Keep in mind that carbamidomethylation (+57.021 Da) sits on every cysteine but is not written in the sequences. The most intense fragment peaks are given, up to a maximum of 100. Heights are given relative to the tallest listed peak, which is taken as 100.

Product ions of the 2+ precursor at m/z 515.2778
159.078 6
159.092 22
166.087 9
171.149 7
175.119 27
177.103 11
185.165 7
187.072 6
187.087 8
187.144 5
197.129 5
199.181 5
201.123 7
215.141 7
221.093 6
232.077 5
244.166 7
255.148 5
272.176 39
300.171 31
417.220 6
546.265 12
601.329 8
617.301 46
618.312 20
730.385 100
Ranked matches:
1. IWLAEQNR: 0.99
Modified residues: none; Molecular formula: C46H72N14O13; Error: +0.7 ppm; Cleavages seen: 5 of 7; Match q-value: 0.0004
Matched peaks:
- W immonium, 159.092
- y1, 175.119
- a2, 272.176
- b2, 300.171
- y3, 417.220
- y4, 546.265
- y5, 617.301
- y6, 730.385

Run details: Sample conditions: organism: Thalassiosira pseudonana; strain: CCMP1335; material: whole cells; treatment: cobalt added (no zinc); time: log phase; medium: EDTA-buffered trace metal seawater medium. Cleaved with trypsin. Acquisition instrument: Q Exactive.